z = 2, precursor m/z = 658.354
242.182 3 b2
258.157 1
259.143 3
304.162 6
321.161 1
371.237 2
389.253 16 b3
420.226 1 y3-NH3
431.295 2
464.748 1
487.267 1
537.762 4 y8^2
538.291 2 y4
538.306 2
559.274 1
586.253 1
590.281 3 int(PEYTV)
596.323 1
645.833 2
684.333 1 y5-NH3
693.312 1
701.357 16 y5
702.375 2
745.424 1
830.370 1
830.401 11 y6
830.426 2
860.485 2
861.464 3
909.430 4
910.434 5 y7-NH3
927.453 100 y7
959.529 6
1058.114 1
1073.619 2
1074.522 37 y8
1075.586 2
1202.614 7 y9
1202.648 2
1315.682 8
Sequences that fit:
  IKFPEYTVYR, probability 99%
Monoisotopic mass: 1314.6972 Da
Backbone bonds with an ion: 6 of 9
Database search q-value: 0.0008
Protein: Vitellogenin 3, phosvitinless (vtg3, A0A8D0AVM3)
Position in protein: 1242-1251

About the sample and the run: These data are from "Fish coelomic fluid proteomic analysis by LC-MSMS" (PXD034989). Peptides were generated by digestion with trypsin. These spectra were measured on timsTOF Pro.